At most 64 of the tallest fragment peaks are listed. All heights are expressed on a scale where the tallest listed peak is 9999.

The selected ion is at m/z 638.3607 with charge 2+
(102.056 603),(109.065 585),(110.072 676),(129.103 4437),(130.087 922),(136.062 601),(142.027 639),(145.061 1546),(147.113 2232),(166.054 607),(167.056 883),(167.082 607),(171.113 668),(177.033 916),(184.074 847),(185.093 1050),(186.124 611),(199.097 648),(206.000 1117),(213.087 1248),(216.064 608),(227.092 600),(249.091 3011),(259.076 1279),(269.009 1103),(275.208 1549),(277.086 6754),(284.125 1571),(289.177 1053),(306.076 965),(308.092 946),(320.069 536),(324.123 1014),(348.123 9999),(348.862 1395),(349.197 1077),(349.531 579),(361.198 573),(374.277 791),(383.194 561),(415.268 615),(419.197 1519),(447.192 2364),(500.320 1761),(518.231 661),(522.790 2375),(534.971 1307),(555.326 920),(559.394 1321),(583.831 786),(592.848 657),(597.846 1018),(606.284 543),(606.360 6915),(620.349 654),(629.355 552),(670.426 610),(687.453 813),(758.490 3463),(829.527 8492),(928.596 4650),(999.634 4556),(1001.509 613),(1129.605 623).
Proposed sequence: M(ox)EAVAAQGKVKK
Estimated probability: 0.99
Alternatives: none in contention
PTMs: oxidation on M1 | Chemical formula: C54H98N16O17S | Matched intensity: 72% | Cleavages seen: 9 of 11 | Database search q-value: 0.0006 | Precursor neutral mass: 1274.707 Da
Peak annotations:
(102.056 603) "immonium E",(109.065 585) "unassigned",(110.072 676) "unassigned",(129.103 4437) "y(1)-H2O",(130.087 922) "y(1)-NH3",(136.062 601) "unassigned",(142.027 639) "unassigned",(145.061 1546) "unassigned",(147.113 2232) "y(1)",(166.054 607) "unassigned",(167.056 883) "unassigned",(167.082 607) "unassigned",(171.113 668) "int(AV)",(177.033 916) "unassigned",(184.074 847) "unassigned",(185.093 1050) "unassigned",(186.124 611) "int(GK)",(199.097 648) "unassigned",(206.000 1117) "unassigned",(213.087 1248) "b(2)-CH4SO",(216.064 608) "unassigned",(227.092 600) "unassigned",(249.091 3011) "a(2)",(259.076 1279) "b(2)-H2O",(269.009 1103) "unassigned",(275.208 1549) "y(2)",(277.086 6754) "b(2)",(284.125 1571) "b(3)-CH4SO",(289.177 1053) "unassigned",(306.076 965) "unassigned",(308.092 946) "unassigned",(320.069 536) "unassigned",(324.123 1014) "unassigned",(348.123 9999) "b(3)",(348.862 1395) "unassigned",(349.197 1077) "unassigned",(349.531 579) "unassigned",(361.198 573) "unassigned",(374.277 791) "y(3)",(383.194 561) "b(4)-CH4SO",(415.268 615) "y(8) 2+",(419.197 1519) "a(4)",(447.192 2364) "b(4)",(500.320 1761) "y(10) 2+",(518.231 661) "b(5)",(522.790 2375) "unassigned",(534.971 1307) "unassigned",(555.326 920) "unassigned",(559.394 1321) "y(5)",(583.831 786) "unassigned",(592.848 657) "unassigned",(597.846 1018) "unassigned",(606.284 543) "unassigned",(606.360 6915) "prec-CH4SO 2+",(620.349 654) "unassigned",(629.355 552) "prec-H2O 2+",(670.426 610) "y(6)-NH3",(687.453 813) "y(6)",(758.490 3463) "y(7)",(829.527 8492) "y(8)",(928.596 4650) "y(9)",(999.634 4556) "y(10)",(1001.509 613) "b(10)",(1129.605 623) "b(11)".

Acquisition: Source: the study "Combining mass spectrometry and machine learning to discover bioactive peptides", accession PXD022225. Source organism: Mus musculus. Experimental condition: material: brain; strain: C57BL/KS; genotype: Lepr db/+; health: lean control; time: age 15 weeks. Protease digestion: not performed. Note that fragmentation was by HCD.